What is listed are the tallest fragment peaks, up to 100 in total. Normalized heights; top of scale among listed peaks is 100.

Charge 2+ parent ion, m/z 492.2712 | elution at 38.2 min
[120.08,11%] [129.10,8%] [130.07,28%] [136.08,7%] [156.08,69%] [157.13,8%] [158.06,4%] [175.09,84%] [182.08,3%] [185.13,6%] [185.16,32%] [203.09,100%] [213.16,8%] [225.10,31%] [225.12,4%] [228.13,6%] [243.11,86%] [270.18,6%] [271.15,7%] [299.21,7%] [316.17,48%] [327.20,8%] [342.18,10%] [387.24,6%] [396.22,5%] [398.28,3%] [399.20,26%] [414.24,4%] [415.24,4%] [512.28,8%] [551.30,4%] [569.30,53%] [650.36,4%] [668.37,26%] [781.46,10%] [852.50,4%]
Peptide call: MALVGLGVSH (confident, 99%)
PTMs: none; Elemental formula: C43H74N12O12S; Precursor error: +0.9 ppm; Matched intensity: 88%; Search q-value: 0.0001; Protein match: Cytochrome b-c1 complex subunit 2, mitochondrial (Uqcrc2, Q9DB77); Protein's organism: Mus musculus; Precursor neutral mass: 982.528 Da; Specificity: one end was not made by the enzyme
Ions assigned:
m/z 156.08: y1
m/z 157.13: int AL-CO
m/z 175.09: a2
m/z 185.13: int AL
m/z 185.16: int LV-CO
m/z 203.09: b2
m/z 213.16: int LV
m/z 225.10: y2-H2O
m/z 228.13: int GLG
m/z 243.11: y2
m/z 270.18: int LVG
m/z 316.17: b3
m/z 327.20: int VGLG
m/z 342.18: y3
m/z 387.24: a4
m/z 399.20: y4
m/z 415.24: b4
m/z 512.28: y5
m/z 551.30: y6-H2O
m/z 569.30: y6
m/z 650.36: y7-H2O
m/z 668.37: y7
m/z 781.46: y8
m/z 852.50: y9

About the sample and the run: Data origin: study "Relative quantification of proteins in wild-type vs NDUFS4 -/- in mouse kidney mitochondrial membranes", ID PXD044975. The sample was obtained from Mus musculus. The sample: material: kidney mitochondrial membranes; genotype: Ndufs4 knockout (-/-); health: Leigh syndrome model; time: age 4-5 weeks. The protease used was trypsin. Precursors were fragmented using HCD; instrument: Q Exactive HF.